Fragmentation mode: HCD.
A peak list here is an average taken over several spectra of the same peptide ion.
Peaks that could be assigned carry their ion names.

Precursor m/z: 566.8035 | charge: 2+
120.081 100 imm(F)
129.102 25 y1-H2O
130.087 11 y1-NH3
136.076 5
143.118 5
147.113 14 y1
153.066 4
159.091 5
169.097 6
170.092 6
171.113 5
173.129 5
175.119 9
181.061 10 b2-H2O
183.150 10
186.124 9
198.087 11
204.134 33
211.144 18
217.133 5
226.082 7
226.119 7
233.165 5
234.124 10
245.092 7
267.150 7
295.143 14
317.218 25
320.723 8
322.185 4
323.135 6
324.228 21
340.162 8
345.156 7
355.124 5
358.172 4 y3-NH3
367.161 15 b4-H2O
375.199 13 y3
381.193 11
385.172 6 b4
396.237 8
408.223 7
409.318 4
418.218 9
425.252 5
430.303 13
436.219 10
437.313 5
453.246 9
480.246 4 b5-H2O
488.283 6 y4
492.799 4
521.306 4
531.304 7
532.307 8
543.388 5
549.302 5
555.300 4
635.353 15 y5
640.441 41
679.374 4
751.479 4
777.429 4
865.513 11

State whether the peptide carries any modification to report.
Yes, modified as follows: cyclisation to pyroglutamate on Q1.

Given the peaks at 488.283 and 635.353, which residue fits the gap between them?
The spacing comes out at 147.070. That corresponds to phenylalanine (F), residue mass 147.068.

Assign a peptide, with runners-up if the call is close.
  Q(pyro)SVSIFINNK - high, 99%

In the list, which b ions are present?
b4.

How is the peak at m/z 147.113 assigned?
The ion observed at m/z 147.113 is y1. It represents the last residue (K), charge 1+.